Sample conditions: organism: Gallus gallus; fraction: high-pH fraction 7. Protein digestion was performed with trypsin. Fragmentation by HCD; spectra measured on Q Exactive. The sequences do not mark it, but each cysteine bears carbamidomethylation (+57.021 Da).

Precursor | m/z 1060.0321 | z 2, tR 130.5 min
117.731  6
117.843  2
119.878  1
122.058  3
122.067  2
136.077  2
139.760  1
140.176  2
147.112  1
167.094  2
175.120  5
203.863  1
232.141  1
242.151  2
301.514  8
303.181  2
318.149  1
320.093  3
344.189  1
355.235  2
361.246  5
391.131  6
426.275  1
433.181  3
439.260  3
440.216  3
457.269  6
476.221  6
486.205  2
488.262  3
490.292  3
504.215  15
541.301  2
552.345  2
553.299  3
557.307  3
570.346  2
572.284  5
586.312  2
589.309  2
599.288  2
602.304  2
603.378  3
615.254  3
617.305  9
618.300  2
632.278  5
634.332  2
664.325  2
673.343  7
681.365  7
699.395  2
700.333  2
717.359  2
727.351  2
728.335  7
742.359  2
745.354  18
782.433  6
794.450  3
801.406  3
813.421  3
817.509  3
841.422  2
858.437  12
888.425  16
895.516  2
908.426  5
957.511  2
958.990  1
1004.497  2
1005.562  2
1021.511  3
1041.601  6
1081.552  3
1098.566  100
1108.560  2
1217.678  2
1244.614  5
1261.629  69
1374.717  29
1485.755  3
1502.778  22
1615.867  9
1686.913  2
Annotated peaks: 136.08 = imm. Y, 175.12 = y(1), 242.15 = int(LQ), 303.18 = y(2), 318.15 = b(3), 320.09 = int(GM[+15.9949]D), 355.24 = int(LQI), 391.13 = int(GM[+15.9949]DA), 426.28 = int(ALQI), 433.18 = b(4), 440.22 = b(5)-CH4SO, 476.22 = a(5), 486.21 = b(5)-H2O, 488.26 = y(4), 504.22 = b(5), 553.30 = b(6)-CH4SO, 589.31 = a(6), 599.29 = b(6)-H2O, 602.30 = y(5), 617.31 = b(6), 673.34 = y(6), 681.37 = b(7)-CH4SO, 717.36 = a(7), 727.35 = b(7)-H2O, 728.34 = b(7)-NH3, 745.35 = b(7), 794.45 = b(8)-CH4SO, 801.41 = y(7), 841.42 = b(8)-NH3, 858.44 = b(8), 888.43 = y(8), 957.51 = b(9)-CH4SO, 1004.50 = b(9)-NH3, 1021.51 = b(9), 1081.55 = y(10)-NH3, 1098.57 = y(10), 1244.61 = y(11)-NH3, 1261.63 = y(11), 1374.72 = y(12), 1485.76 = y(13)-NH3, 1502.78 = y(13), 1615.87 = y(14), 1686.91 = y(15)
Putative peptide: IGM[+15.9949]DALQIYPISQANANQR
Chance of being right: 99%
Chemical formula: C90H147N27O30S
Precursor mass error: -1.5 ppm
Bonds covered: 14 of 18
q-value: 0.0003
Observed mass: 2118.050 Da